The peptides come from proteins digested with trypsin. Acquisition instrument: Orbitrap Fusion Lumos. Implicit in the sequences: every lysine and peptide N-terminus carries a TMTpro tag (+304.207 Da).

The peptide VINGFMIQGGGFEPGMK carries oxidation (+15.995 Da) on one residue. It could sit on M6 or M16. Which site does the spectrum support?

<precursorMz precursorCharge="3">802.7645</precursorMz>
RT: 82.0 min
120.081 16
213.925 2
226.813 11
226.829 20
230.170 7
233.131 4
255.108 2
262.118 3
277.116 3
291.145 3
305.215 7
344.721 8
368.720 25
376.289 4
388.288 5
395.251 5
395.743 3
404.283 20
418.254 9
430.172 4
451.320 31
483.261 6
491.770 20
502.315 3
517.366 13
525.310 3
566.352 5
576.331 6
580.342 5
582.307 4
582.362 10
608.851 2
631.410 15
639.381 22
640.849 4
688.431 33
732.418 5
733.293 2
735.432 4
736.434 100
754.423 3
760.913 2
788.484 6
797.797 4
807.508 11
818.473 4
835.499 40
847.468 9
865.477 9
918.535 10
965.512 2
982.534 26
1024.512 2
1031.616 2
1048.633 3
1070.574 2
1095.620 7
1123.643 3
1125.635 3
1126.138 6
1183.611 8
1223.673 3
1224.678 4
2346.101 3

Looking at y(4)++ at 368.720, y(4) at 736.434 and b(6) at 982.534, the match is with M6, not with M16. VINGFM(ox)IQGGGFEPGMK, modified at M6.

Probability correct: 99%
Ions assigned:
451.320 y(1)
582.362 y(2)
639.381 y(3)
736.434 y(4)
368.720 y(4)++
865.477 y(5)
1183.611 y(9)
404.283 b(1)
517.366 b(2)
631.410 b(3)
688.431 b(4)
835.499 b(5)
982.534 b(6)
1095.620 b(7)
1223.673 b(8)
847.468 y(5)-H2O
818.473 b(5)-NH3
918.535 b(6)-CH4SO
965.512 b(6)-NH3
1031.616 b(7)-CH4SO
376.289 a(1)
807.508 a(5)
262.118 int. GGF
277.116 int. FE
120.081 imm(F)
305.215 intact tag
1224.678 b(8) iso1